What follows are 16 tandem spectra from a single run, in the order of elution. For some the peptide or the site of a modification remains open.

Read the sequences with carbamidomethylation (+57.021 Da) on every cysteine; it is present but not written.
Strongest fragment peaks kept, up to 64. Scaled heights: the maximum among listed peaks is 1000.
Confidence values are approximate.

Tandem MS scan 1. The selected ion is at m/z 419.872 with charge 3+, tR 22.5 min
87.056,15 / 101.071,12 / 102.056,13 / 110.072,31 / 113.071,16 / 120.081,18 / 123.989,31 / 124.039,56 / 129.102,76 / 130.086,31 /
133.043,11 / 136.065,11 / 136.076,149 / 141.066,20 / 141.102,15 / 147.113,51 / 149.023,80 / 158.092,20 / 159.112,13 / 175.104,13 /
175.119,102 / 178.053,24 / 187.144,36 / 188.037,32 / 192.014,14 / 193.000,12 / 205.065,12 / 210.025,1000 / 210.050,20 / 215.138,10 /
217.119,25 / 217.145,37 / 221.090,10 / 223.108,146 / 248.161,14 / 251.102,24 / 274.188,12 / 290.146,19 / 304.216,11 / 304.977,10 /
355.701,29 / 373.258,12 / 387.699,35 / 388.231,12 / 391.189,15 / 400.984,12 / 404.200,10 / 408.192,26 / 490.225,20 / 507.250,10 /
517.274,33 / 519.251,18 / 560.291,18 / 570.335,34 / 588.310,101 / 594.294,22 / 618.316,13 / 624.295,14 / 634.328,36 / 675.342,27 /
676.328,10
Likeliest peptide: KQM[+15.9949]LM[+15.9949]SVCTK - probable
Marked peaks: 101.071 is imm Q; 120.081 is b2-H2O^2; 129.102 is y1-H2O; 130.086 is y1-NH3; 133.043 is imm C(cam); 147.113 is y1; 248.161 is y2; 404.200 is b3; 408.192 is y3; 490.225 is y4-NH3; 507.250 is y4; 517.274 is b4; 594.294 is y5

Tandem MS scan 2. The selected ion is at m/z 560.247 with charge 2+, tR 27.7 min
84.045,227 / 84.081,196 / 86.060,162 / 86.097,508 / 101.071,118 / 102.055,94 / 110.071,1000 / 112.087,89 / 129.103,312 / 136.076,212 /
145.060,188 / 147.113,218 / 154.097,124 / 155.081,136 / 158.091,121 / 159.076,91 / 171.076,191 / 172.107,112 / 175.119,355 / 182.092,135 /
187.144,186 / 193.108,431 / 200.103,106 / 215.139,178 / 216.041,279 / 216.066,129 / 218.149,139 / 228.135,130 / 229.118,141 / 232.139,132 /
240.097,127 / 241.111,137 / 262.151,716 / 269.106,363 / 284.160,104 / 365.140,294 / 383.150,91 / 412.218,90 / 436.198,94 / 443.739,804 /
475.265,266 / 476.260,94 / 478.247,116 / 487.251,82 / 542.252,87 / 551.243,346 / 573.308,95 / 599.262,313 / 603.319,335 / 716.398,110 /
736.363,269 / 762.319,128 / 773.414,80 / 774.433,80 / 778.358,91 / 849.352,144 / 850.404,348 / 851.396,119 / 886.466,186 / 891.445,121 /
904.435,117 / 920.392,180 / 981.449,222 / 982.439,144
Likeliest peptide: QAASYYCTR - probable
Marked peaks: 84.045 is imm Q-NH3; 101.071 is a1; 112.087 is imm R-NH3; 136.076 is imm Y; 158.091 is y1-NH3; 172.107 is a2; 175.119 is y1; 182.092 is b2-H2O; 200.103 is b2; 436.198 is y3; 551.243 is p-H2O^2; 599.262 is y4; 762.319 is y5; 849.352 is y6; 920.392 is y7

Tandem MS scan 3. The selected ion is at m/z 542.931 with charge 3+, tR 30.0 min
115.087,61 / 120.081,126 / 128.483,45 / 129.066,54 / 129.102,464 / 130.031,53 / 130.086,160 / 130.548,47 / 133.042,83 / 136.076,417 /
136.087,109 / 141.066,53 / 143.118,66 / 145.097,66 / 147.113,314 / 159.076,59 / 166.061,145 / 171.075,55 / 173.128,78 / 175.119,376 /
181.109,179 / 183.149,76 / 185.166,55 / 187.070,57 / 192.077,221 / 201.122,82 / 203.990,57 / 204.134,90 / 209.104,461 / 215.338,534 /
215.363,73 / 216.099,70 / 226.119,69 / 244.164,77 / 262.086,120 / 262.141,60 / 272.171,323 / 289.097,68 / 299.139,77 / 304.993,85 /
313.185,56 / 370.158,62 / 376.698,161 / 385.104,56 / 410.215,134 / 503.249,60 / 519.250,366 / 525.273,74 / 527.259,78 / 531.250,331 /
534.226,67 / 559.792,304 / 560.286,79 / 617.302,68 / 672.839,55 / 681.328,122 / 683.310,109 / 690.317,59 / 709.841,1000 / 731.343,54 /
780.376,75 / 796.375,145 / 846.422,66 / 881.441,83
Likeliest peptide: AHGQDLGEAGSCIRR - confident
Marked peaks: 133.042 is imm C(cam); 175.119 is y1; 181.109 is a2; 209.104 is b2; 216.099 is int. AGS; 410.215 is y7^2; 503.249 is y9^2; 519.250 is y14^3; 559.792 is y10^2; 617.302 is y11^2; 681.328 is y12^2; 709.841 is y13^2

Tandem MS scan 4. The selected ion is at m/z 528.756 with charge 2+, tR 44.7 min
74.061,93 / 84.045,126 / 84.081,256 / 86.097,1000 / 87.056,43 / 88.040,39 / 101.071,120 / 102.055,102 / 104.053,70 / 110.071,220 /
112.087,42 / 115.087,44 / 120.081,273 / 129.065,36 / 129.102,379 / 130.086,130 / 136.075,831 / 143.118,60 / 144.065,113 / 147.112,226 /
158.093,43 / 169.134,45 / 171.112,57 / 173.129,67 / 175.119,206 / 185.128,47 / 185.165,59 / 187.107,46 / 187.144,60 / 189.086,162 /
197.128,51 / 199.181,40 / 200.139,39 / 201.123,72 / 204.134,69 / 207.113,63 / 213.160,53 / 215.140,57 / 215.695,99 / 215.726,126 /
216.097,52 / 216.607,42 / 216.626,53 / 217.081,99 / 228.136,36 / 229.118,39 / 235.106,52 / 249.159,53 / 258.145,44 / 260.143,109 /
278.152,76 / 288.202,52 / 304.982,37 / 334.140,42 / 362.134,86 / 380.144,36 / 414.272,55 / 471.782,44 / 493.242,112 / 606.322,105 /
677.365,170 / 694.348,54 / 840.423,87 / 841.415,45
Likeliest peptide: DTYALSQMK - probable
Marked peaks: 74.061 is imm T; 84.045 is imm Q-NH3; 84.081 is imm K-NH3; 86.097 is imm L/I; 88.040 is a1; 101.071 is imm Q; 104.053 is imm M; 129.102 is y1-H2O; 130.086 is y1-NH3; 136.075 is imm Y; 147.112 is y1; 173.129 is int. LS-CO; 185.128 is int. AL; 189.086 is a2; 201.123 is int. LS; 207.113 is int. YA-CO; 216.097 is int. SQ; 217.081 is b2; 235.106 is int. YA; 260.143 is y2-H2O; 278.152 is y2; 362.134 is b3-H2O; 380.144 is b3; 493.242 is y4; 606.322 is y5; 677.365 is y6; 840.423 is y7

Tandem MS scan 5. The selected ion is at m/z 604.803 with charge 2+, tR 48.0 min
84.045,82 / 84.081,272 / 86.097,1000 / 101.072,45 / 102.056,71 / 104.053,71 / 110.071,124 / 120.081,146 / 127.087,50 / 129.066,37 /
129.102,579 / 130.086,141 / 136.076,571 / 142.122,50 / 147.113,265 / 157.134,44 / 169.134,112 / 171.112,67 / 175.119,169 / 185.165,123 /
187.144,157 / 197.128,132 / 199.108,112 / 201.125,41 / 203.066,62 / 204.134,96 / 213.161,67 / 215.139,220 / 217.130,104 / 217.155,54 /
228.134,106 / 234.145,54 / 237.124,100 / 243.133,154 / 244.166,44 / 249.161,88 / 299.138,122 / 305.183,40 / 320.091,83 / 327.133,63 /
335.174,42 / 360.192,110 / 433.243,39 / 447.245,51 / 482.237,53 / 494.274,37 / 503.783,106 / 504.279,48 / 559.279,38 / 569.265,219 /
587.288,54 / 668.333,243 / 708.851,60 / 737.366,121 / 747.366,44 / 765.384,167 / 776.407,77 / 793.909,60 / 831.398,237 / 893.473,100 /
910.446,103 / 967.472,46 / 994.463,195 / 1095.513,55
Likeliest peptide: LTYYVSSGYR - confident
Marked peaks: 86.097 is imm L/I; 136.076 is imm Y; 175.119 is y1; 187.144 is a2; 197.128 is b2-H2O; 215.139 is b2; 299.138 is int. YY-CO; 327.133 is int. YY; 360.192 is b3-H2O; 482.237 is y4; 569.265 is y5; 668.333 is y6; 831.398 is y7; 994.463 is y8; 1095.513 is y9

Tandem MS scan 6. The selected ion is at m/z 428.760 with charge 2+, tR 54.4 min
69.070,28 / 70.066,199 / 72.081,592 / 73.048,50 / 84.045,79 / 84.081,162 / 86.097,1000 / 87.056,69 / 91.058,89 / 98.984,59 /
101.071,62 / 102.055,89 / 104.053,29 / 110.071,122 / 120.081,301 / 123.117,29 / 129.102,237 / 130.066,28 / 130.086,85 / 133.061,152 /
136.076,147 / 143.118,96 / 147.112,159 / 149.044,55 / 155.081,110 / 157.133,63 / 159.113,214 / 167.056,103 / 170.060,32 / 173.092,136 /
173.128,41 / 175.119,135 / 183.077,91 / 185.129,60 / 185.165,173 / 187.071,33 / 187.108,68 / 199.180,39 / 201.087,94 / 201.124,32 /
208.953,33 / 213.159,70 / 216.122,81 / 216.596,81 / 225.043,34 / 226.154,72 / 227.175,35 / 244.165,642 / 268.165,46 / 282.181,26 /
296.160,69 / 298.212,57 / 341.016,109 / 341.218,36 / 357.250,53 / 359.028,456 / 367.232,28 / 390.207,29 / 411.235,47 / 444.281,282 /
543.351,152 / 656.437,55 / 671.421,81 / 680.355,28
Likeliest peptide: EALVSLPK - probable
Marked peaks: 70.066 is imm P; 72.081 is imm V; 84.045 is imm E-H2O; 84.081 is imm K-NH3; 86.097 is imm L/I; 102.055 is a1; 129.102 is y1-H2O; 130.086 is y1-NH3; 147.112 is y1; 157.133 is int. AL-CO; 159.113 is int. VS-CO; 173.092 is a2; 173.128 is int. SL-CO; 183.077 is b2-H2O; 185.129 is int. AL; 185.165 is int. LV-CO; 187.108 is int. VS; 201.087 is b2; 201.124 is int. SL; 213.159 is int. LV; 226.154 is y2-H2O; 244.165 is y2; 296.160 is b3-H2O; 357.250 is y3; 444.281 is y4; 543.351 is y5; 656.437 is y6

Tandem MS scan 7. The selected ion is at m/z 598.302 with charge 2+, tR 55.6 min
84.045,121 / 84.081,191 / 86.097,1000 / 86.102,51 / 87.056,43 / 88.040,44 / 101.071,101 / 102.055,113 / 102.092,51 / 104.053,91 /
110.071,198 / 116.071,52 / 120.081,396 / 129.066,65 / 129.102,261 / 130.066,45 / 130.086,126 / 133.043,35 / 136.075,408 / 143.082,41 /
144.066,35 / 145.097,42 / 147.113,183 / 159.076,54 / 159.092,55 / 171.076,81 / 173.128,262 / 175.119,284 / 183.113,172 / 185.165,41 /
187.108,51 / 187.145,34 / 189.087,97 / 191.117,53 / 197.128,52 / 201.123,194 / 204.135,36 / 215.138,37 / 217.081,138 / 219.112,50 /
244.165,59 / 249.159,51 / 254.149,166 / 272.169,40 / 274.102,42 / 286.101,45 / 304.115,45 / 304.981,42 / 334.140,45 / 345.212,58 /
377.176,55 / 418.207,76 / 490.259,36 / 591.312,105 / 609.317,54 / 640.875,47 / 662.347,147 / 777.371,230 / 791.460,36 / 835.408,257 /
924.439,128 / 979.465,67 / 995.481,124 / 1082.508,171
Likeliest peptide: ISAFDATLSDR - confident
Marked peaks: 86.097 is imm L/I; 88.040 is imm D; 120.081 is imm F; 159.076 is int. SA; 173.128 is a2; 175.119 is y1; 183.113 is b2-H2O; 187.145 is int. TL-CO; 191.117 is int. AF-CO; 197.128 is int. TL-H2O; 201.123 is b2; 215.138 is int. TL; 219.112 is int. AF; 244.165 is a3; 254.149 is b3-H2O; 334.140 is int. AFD; 377.176 is y3; 490.259 is y4; 591.312 is y5; 662.347 is y6; 777.371 is y7; 924.439 is y8; 995.481 is y9; 1082.508 is y10
Another precursor seems to contribute: TDGSPEFTWR, charge 2, m/z 598.27; its peaks: 217.081 is b2; 274.102 is b3; 609.317 is y4; 835.408 is y6; 979.465 is y8

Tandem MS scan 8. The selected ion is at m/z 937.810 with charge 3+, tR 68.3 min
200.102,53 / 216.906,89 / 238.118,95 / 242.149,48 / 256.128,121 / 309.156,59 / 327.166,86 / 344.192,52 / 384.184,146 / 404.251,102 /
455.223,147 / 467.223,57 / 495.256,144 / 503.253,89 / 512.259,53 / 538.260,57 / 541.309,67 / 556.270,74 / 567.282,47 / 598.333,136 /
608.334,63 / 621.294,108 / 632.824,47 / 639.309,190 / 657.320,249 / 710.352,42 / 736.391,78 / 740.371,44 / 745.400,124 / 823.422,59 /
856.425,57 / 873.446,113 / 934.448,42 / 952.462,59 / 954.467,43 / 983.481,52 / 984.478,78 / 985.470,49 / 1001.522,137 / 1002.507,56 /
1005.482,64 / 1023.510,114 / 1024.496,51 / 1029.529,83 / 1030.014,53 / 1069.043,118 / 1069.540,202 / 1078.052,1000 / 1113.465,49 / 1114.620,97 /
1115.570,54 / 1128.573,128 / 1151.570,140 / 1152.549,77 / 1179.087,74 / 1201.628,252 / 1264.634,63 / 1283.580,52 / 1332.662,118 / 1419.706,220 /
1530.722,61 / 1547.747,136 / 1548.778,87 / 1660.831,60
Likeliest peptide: not identified

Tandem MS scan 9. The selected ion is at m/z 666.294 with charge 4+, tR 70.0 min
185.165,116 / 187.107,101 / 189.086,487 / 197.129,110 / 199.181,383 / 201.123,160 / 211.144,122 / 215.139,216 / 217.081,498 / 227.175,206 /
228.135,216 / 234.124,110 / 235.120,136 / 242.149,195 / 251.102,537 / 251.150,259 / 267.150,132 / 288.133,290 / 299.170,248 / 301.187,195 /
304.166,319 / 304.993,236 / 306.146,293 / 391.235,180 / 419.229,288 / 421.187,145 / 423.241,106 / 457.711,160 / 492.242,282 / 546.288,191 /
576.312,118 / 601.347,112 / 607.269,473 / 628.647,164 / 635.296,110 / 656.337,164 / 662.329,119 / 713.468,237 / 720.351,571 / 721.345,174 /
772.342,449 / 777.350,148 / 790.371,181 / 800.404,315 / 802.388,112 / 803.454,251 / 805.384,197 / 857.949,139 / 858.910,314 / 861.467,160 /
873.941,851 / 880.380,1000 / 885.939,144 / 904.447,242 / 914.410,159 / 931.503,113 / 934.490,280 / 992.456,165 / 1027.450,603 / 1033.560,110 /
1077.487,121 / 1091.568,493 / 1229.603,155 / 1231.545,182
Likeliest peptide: SEMPPHVFSICDNAYHDMLQDR - probable
Marked peaks: 189.086 is a2; 217.081 is b2; 457.711 is y7^2; 662.329 is y5; 772.342 is y19^3; 777.350 is y6; 914.410 is y7; 992.456 is y16^2; 1077.487 is y8

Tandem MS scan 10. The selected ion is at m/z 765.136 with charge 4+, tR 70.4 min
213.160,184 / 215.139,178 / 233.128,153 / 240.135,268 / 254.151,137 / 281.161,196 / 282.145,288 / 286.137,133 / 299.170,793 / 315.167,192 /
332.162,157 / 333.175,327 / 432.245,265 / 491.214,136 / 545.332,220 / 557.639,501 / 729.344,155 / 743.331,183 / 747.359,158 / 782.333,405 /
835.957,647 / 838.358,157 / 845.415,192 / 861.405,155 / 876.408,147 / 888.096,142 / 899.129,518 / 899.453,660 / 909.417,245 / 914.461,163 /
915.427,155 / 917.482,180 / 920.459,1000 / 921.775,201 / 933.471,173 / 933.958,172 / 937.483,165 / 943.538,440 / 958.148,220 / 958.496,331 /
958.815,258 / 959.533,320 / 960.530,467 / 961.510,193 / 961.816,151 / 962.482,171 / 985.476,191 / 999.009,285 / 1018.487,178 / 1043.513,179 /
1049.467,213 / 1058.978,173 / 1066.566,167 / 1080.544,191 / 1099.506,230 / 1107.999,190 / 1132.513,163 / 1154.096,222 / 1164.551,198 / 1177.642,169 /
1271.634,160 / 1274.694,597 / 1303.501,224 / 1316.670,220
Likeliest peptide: NALPM[+15.9949]AHFYLQQTDHPYAPTTVIVEGK - probable
Marked peaks: 281.161 is b3-H2O; 282.145 is b3-NH3; 286.137 is int. VEG; 299.170 is b3; 315.167 is y3-H2O; 332.162 is int. PYA; 333.175 is y3; 432.245 is y4; 545.332 is y5; 888.096 is y23^3; 920.459 is y24^3; 933.471 is y17-H2O^2; 933.958 is y17-NH3^2; 943.538 is y9; 958.148 is y25^3; 999.009 is y18^2; 1049.467 is b18-NH3^2; 1080.544 is y19^2; 1154.096 is y20^2; 1177.642 is y11; 1274.694 is y12

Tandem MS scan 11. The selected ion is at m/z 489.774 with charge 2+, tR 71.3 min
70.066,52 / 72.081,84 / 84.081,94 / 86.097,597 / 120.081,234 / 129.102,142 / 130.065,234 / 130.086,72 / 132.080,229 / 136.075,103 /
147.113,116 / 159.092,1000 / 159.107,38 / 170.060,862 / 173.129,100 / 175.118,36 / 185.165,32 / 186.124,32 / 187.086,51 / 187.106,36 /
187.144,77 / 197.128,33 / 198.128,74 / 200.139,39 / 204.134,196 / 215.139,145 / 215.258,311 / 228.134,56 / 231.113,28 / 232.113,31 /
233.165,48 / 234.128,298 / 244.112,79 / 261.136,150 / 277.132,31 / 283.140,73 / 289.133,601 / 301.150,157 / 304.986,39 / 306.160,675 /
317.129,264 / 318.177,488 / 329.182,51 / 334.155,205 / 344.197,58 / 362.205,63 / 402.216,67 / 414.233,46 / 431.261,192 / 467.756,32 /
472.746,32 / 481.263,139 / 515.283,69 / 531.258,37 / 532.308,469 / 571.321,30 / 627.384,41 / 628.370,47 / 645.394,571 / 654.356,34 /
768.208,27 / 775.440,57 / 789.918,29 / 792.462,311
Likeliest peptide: none found

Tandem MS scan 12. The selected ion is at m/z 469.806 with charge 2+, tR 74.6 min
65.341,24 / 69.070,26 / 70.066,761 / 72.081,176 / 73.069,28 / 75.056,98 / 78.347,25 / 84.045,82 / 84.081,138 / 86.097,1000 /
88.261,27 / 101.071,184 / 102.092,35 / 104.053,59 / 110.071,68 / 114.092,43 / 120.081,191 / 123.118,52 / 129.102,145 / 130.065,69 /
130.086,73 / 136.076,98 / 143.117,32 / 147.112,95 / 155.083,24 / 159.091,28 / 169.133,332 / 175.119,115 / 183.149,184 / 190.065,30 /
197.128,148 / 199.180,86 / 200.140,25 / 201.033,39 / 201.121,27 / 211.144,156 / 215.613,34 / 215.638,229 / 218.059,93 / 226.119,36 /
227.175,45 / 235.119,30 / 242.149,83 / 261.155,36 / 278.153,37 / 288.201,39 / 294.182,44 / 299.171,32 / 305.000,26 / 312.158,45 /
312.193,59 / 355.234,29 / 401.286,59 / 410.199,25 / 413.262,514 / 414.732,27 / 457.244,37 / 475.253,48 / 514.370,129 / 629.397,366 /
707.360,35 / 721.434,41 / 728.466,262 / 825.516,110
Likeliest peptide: LPVDLIIR - possible / LPVDLLIR - possible
Marked peaks under the best match: 70.066 is imm P; 72.081 is imm V; 86.097 is imm L/I; 169.133 is int. PV-CO; 175.119 is y1; 183.149 is a2; 197.128 is int. PV; 199.180 is int. LI-CO; 211.144 is b2; 227.175 is int. LI; 288.201 is y2; 401.286 is y3; 413.262 is y7^2; 514.370 is y4; 629.397 is y5; 728.466 is y6; 825.516 is y7

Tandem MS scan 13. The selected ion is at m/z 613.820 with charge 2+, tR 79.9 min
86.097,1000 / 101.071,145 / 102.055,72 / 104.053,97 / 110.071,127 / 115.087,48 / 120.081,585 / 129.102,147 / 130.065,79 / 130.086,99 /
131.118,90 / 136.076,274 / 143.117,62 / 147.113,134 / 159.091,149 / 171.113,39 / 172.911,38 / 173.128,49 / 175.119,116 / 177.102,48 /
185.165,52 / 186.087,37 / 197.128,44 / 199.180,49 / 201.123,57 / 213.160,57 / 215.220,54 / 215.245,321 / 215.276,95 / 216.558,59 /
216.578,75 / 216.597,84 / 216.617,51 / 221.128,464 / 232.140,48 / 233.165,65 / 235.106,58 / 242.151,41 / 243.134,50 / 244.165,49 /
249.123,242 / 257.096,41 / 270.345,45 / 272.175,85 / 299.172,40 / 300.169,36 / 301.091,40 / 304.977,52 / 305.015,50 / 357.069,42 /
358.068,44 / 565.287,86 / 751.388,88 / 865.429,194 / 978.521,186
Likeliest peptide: TFINSVFWGR - probable
Marked peaks: 86.097 is imm L/I; 120.081 is imm F; 159.091 is imm W; 175.119 is y1; 221.128 is a2; 232.140 is y2; 249.123 is b2; 565.287 is y4; 751.388 is y6; 865.429 is y7; 978.521 is y8

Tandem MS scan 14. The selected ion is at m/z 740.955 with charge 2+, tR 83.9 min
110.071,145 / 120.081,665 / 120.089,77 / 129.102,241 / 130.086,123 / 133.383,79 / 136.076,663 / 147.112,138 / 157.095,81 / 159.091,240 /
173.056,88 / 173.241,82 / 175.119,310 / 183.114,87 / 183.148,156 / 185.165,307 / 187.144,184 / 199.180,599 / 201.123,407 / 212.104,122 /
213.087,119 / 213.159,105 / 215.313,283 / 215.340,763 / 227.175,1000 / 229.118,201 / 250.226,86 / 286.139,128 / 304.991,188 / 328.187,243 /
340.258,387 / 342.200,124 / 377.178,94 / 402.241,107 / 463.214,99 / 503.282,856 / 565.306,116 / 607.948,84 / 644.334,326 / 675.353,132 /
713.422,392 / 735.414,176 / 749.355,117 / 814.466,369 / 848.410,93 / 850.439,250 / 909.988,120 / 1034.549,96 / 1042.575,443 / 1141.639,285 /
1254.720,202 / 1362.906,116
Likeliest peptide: LILVDITPIPASTK - confident
Marked peaks: 129.102 is y1-H2O; 130.086 is y1-NH3; 147.112 is y1; 199.180 is a2; 227.175 is b2; 328.187 is int. LVD; 340.258 is b3; 503.282 is y5; 713.422 is y7; 814.466 is y8; 1042.575 is y10; 1141.639 is y11; 1254.720 is y12

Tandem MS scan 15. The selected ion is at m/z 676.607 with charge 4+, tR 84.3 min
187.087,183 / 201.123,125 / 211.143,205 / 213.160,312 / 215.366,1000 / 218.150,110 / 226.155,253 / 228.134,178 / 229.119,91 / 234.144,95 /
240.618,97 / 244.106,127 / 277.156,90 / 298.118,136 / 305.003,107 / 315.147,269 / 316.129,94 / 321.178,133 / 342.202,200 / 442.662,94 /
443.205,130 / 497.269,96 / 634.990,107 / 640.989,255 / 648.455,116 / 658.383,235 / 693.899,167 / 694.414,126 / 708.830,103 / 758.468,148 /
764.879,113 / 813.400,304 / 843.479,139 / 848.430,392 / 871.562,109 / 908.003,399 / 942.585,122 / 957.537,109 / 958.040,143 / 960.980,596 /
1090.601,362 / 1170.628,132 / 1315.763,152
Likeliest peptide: AGWQVIKPPTPLISDDHPLWMSSK - probable
Marked peaks: 234.144 is y2; 315.147 is b3; 321.178 is y3; 443.205 is b4; 640.989 is y17^3; 764.879 is y13^2; 813.400 is y14^2; 848.430 is y7; 960.980 is y17^2

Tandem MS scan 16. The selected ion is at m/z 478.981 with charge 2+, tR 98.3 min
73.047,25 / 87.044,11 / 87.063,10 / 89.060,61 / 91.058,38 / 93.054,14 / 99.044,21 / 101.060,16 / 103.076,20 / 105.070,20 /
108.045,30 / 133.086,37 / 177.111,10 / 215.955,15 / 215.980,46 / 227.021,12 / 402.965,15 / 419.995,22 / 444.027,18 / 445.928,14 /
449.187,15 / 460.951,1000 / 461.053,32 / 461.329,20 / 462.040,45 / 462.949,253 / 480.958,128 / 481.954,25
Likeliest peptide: unknown

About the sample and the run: Proteins were cut into peptides with trypsin. The instrument was Q Exactive HF-X, and the fragmentation method was HCD.